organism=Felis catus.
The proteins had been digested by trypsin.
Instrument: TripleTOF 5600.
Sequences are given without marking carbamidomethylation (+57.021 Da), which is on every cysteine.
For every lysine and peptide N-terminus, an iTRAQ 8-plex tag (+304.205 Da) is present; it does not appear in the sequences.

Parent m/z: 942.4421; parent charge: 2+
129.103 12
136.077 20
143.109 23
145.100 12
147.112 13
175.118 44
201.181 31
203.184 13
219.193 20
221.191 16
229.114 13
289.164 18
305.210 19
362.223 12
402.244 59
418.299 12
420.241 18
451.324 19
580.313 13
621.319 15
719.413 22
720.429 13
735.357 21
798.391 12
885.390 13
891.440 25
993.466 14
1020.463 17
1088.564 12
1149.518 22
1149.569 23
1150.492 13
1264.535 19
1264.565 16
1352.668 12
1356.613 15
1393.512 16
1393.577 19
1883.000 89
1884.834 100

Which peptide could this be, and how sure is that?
{"WEDEEWSTDLNR": "firm, 99%"}

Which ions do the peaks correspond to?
[(402.244, "y(3)"), (175.118, "y(1)"), (891.440, "y(7)"), (1149.518, "y(9)"), (735.357, "b(3)"), (1393.577, "y(11)"), (1264.535, "y(10)"), (305.210, "whole tag"), (289.164, "y(2)"), (1020.463, "y(8)"), (993.466, "b(5)")]

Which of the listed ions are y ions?
y1, y2, y3, y7, y8, y9, y10 and y11.